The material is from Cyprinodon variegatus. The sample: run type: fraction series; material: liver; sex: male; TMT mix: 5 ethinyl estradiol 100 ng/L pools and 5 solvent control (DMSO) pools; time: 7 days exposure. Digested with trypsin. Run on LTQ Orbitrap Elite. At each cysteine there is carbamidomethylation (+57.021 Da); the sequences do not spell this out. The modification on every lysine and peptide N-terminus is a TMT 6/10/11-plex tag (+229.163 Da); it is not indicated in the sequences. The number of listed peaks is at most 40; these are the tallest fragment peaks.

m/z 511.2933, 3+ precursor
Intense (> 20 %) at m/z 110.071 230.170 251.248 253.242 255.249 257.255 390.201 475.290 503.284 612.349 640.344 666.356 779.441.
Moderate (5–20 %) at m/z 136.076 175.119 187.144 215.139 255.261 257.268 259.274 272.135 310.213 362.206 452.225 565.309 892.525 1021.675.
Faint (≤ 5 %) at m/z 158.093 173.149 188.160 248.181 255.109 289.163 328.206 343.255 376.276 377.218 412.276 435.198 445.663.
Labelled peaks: 175.119 -> y1 +R; 289.163 -> y2 +N; 452.225 -> y3 +Y; 565.309 -> y4 +L; 666.356 -> y5 +T; 779.441 -> y6 +I; 892.525 -> y7 +I; 390.201 -> b1 +C; 503.284 -> b2 +L; 640.344 -> b3 +H; 377.218 -> b4²⁺ +I; 158.093 -> y1-NH3; 272.135 -> y2-NH3; 435.198 -> y3-NH3; 362.206 -> a1; 475.290 -> a2; 612.349 -> a3; 187.144 -> internal-IT-CO; 215.139 -> internal-IT; 110.071 -> Imm-H; 136.076 -> Imm-Y; 230.170 -> tag ion
Sequence: CLHIITLYNR, firm
Modified residues: only the fixed ones; Chemical formula: C66[13C]4H115N18[15N]O17S; Monoisotopic mass: 1530.8544 Da; Mass error: +2.4 ppm; Bond coverage: 9 of 9; Neutral mass: 1530.858 Da; Peptide ends: one end was not made by the enzyme; Stretches of unproven order: none